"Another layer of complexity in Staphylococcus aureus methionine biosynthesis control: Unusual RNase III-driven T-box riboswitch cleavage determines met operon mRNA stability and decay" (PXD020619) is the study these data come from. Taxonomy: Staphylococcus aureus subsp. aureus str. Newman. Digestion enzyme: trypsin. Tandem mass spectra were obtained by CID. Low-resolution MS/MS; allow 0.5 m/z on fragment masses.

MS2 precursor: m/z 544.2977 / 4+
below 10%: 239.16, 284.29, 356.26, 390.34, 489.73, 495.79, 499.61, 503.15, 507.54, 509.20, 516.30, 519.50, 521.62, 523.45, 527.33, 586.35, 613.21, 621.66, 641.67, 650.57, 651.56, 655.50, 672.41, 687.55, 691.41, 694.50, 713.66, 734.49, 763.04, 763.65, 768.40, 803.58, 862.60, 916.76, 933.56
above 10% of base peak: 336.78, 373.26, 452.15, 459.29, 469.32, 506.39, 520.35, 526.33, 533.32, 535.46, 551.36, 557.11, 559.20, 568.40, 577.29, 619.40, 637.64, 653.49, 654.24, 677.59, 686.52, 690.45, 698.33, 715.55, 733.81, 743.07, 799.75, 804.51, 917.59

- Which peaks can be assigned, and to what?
  506.39 [y4], 577.29 [y5 +A], 690.45 [y6 +I], 803.58 [y7 +L], 862.60 [y15²⁺], 686.52 [b12²⁺], 743.07 [b13²⁺ +L], 495.79 [b13³⁺], 799.75 [b14²⁺ +I], 557.11 [b15³⁺ +A], 672.41 [y6-H2O], 520.35 [b9-H2O²⁺], 677.59 [b12-H2O²⁺], 559.20 [y10²⁺ or y5-H2O], 586.35 [b10²⁺ or b16³⁺], 507.54 [y4 13C], 691.41 [y6 13C]

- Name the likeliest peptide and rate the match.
  EK(+8.01)ANELLK(+8.01)DNAELIASFSR(+10.01), 99%

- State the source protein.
  Fructose-bisphosphate aldolase class 1 (fda, A6QK93), residues 244 to 262.

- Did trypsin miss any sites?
  No.

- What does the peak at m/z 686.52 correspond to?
  The ion at m/z 686.52 is b12²⁺, corresponding to the first 12 residues (EKANELLKDNAE), charge 2+.